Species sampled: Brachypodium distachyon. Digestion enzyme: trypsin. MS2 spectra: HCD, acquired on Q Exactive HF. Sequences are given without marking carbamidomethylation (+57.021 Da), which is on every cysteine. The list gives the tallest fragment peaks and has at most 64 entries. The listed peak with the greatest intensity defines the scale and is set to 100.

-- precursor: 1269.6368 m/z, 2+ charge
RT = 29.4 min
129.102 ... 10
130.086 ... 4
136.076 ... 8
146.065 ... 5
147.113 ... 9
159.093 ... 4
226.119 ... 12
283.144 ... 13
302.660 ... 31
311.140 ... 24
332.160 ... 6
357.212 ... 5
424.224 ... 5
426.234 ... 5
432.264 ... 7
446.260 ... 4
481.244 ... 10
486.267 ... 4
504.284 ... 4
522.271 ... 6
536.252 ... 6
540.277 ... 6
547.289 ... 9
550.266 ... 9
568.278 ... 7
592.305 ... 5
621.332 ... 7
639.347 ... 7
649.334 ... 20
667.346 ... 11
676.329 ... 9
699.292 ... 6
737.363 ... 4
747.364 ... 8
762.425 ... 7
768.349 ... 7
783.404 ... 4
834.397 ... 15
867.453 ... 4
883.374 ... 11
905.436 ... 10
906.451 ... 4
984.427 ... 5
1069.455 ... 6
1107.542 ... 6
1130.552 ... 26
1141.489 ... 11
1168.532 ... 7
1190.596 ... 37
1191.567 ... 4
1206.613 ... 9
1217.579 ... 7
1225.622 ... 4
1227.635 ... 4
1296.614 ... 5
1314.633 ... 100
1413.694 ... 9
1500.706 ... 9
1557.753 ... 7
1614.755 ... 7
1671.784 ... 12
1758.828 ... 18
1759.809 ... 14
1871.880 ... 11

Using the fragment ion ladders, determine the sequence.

Neutral mass 2537.259 Da (precursor m/z 1269.6368, 2+).

y series read C-terminus first; origin at water plus a proton (19.018):
y1 147.113: +128.095 = K
y3 432.264: +285.151 = possibly E + R, or V + W (order not shown)
y4 547.289: +115.025 = D
y5 676.329: +129.040 = E
y6 747.364: +71.035 = A
y7 834.397: +87.033 = S
y8 905.436: +71.039 = A
y10 1130.552: +225.116 = possibly P + Q (order not shown)
y11 1217.579: +87.027 = S
y12 1314.633: +97.054 = P
y13 1413.694: +99.061 = V
y15 1557.753: +144.059 = possibly G + S (order not shown)
y16 1614.755: +57.002 = G
y17 1671.784: +57.029 = G
y18 1758.828: +87.044 = S
Last y ion to MH+: 779.44 = an unassigned stretch

b series read N-terminus first; origin at a proton (1.007):
b2 311.140: +310.133 = possibly F + Y (order not shown)
b3 424.224: +113.084 = L/I
b4 481.244: +57.020 = G
b5 568.278: +87.034 = S
b6 667.346: +99.068 = V
b8 867.453: +200.107 = possibly L/I + S, or T + V (order not shown)

Between the cleavages of b 667.346 and y 1758.828, by the precursor mass: 113.10 = L/I

Putting the steps together: [310.133 Da]LGSVLSGG[144.059 Da]VPS[225.116 Da]ASAED[285.151 Da]K. This is not a full sequence. Any L could be I.

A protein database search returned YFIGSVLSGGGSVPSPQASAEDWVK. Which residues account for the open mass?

- YF: calculated 310.132, observed 310.133
- GS: calculated 144.053, observed 144.059
- PQ: calculated 225.111, observed 225.116
- WV: calculated 285.148, observed 285.151
Whole peptide: calculated 2537.244 Da, measured 2537.259.

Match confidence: very strong
Ion assignments: y12+ at 1314.633, y10+ at 1130.552, b2+ at 311.140, b6-H2O+ at 649.334, y18+ at 1758.828, y7+ at 834.397, a2+ at 283.144, y17+ at 1671.784, internal-PQ at 226.119, b6+ at 667.346, y19+ at 1871.880, b4+ at 481.244, y1-H2O+ at 129.102, y8+ at 905.436, y13+ at 1413.694, y14+ at 1500.706, y5+ at 676.329, b5-H2O+ at 550.266, y4+ at 547.289, b13-H2O+ at 1206.613, y1+ at 147.113, y6+ at 747.364, Imm-Y at 136.076, y15+ at 1557.753, b5+ at 568.278, y16+ at 1614.755, a6+ at 639.347, y11+ at 1217.579, b7-H2O+ at 762.425, y3+ at 432.264, b12-H2O+ at 1107.542, y12-H2O+ at 1296.614, internal-IGSV at 357.212, b3+ at 424.224, y1-NH3+ at 130.086, b8+ at 867.453, Imm-W at 159.093